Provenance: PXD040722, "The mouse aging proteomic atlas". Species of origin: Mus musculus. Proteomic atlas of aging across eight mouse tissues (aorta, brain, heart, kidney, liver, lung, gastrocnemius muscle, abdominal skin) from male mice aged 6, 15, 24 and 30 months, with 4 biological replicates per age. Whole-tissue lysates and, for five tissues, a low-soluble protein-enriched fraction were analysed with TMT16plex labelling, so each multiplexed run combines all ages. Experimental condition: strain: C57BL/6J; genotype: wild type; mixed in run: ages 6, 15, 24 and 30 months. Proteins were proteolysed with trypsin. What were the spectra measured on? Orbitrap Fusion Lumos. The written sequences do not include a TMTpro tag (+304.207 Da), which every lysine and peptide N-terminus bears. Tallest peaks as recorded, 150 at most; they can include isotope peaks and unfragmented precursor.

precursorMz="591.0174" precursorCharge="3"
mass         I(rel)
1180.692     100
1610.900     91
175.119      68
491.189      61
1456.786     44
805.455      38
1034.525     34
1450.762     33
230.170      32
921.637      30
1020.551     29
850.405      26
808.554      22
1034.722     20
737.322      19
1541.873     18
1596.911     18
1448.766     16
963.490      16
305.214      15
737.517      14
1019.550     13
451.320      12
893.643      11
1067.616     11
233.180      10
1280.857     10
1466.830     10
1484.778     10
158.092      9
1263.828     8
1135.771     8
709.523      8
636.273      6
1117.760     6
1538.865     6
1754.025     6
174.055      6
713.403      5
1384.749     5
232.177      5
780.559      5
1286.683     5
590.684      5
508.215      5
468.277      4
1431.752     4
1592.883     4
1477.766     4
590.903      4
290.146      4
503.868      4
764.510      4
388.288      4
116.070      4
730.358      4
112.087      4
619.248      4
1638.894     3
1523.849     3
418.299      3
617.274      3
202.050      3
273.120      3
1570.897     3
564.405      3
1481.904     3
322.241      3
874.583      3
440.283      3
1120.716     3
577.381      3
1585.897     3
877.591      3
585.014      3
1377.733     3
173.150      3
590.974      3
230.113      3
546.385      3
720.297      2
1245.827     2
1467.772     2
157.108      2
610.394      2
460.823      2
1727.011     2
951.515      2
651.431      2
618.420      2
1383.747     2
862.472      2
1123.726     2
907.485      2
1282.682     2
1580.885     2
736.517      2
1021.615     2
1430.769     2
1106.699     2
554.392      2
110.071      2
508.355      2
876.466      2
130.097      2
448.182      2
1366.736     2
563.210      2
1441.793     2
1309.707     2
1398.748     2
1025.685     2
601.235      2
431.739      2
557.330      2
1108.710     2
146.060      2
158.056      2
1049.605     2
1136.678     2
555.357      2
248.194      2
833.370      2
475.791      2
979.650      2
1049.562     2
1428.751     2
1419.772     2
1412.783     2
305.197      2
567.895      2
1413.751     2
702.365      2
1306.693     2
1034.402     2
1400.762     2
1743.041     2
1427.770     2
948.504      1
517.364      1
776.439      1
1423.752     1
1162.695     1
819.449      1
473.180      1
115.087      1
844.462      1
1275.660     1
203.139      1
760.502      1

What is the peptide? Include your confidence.
KAILTQW[+31.9898]DR, highly likely

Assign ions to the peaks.
112.09 [imm R-NH3] | 157.11 [y1-H2O] | 158.09 [y1-NH3] | 175.12 [y1] | 273.12 [y2-NH3] | 290.15 [y2] | 305.21 [tag ion] | 448.18 [internal TQW[+31.9898]] | 491.19 [y3-NH3] | 508.22 [y3] | 563.21 [internal TQW[+31.9898]D] | 585.01 [parent-H2O^3+] | 619.25 [y4-NH3] | 636.27 [y4] | 709.52 [a1] | 720.30 [y5-NH3] | 737.32 [y5] | 737.52 [b1] | 780.56 [a2] | 808.55 [b2] | 850.41 [y6] | 893.64 [a3] | 921.64 [b3] | 963.49 [y7] | 1034.53 [y8] | 1034.72 [b4] | 1117.76 [b5-H2O] | 1135.77 [b5] | 1245.83 [b6-H2O] | 1263.83 [b6] | 1481.90 [b7] | 1596.91 [b8]

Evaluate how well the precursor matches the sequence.
Error +1.0 ppm vs. calculated m/z 591.0168.

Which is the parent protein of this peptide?
Flavin-containing monooxygenase 1 (Fmo1, P50285), residues 486 to 494.

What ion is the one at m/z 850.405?
The peak at m/z 850.405 comes from y6, that is, the last 6 residues (LTQWDR), charge 1+.